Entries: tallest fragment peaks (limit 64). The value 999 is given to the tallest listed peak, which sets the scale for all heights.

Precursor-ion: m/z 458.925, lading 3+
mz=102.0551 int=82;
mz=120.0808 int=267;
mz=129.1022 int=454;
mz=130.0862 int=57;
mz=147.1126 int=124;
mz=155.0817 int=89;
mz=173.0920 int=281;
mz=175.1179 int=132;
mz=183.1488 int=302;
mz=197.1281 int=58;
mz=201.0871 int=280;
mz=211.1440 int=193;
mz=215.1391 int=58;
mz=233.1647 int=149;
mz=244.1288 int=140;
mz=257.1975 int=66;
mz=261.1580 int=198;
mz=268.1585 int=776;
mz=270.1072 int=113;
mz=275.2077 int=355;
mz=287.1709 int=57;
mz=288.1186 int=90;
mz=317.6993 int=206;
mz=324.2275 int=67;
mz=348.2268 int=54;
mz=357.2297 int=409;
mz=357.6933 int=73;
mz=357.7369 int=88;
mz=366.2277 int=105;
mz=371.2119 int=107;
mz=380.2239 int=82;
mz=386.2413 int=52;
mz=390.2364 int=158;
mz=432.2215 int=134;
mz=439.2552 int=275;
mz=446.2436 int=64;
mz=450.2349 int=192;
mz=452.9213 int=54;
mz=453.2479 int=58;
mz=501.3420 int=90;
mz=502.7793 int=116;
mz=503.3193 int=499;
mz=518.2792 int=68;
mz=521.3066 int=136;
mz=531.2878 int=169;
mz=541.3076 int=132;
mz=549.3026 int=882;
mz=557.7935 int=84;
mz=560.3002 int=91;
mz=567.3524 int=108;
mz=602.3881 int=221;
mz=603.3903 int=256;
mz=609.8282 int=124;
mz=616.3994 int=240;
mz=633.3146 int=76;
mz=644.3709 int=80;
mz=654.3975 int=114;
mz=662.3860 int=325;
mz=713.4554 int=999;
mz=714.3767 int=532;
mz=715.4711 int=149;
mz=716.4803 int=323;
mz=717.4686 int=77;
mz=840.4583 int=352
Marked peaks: 175.1179 = y1 +R | 268.1585 = y4++ +FGR | 446.2436 = y8++ | 502.7793 = y9++ +I | 560.3002 = y10++ +D | 541.3076 = b5 | 654.3975 = b6 +L | 840.4583 = b8 +AD | 371.2119 = y3-NH3 | 518.2792 = y4-NH3 | 633.3146 = y5-NH3 | 120.0808 = b2-NH3++ | 452.9213 = precursor-H2O+++ | 453.2479 = precursor-NH3+++
Sequence: VRDIGLADFGRR
Est. probability: 0.99
Monoisotopic mass: 1373.7528 Da | Share of listed intensity explained: 19% | Bonds covered: 7 of 11 | Protein: Adenosylhomocysteinase (ahcY, B2UR10) | Protein positions: 10-21 | Observed mass: 1373.753 Da | Order not shown by the fragments: V1-R2, A7-D8, F9-R11
Likely also present: GTKYVIPIIDKK [z=3] - 147.1126 = y1 | 275.2077 = y2 | 287.1709 = b3 | 390.2364 = y3 | 450.2349 = b4 | 503.3193 = y4 | 549.3026 = b5 | 616.3994 = y5 | 662.3860 = b6 | 713.4554 = y6

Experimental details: Sample species: Akkermansia muciniphila ATCC BAA-835. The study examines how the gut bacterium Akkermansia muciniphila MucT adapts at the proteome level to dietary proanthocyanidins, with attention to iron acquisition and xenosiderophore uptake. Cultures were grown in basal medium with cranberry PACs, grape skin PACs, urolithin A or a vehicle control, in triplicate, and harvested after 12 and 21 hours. Sample conditions: strain: MucT (ATCC BAA-835); material: cells; medium: basal medium; treatment: vehicle control; time: 12 h. Protease: trypsin. Instrument: Orbitrap Exploris 480; fragmentation: HCD.